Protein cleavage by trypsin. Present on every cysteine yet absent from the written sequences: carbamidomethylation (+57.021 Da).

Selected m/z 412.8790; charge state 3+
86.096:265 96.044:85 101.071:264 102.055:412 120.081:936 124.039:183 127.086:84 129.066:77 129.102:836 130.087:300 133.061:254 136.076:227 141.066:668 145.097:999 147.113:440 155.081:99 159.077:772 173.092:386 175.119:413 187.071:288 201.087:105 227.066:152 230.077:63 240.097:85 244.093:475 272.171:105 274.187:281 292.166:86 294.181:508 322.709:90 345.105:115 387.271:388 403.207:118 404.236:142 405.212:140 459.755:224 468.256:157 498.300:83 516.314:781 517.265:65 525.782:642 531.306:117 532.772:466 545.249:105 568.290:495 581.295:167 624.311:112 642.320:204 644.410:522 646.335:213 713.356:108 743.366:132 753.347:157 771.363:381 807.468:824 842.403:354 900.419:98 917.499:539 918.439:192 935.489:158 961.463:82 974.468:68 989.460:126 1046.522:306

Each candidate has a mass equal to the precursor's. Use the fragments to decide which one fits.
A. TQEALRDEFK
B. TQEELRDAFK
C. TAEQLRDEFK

Option C: TAEQLRDEFK.

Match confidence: 99%
Peak assignments:
imm(L/I) 86.096
imm(Q) 101.071
imm(E) 102.055
imm(F) 120.081
y1-H2O 129.102
y1-NH3 130.087
a2 145.097
y1 147.113
b2-H2O 155.081
b2 173.092
y2 294.181
y3-H2O 405.212
y7^2 468.256
y8^2 532.772
y9^2 568.290
y7 935.489
y8-H2O 1046.522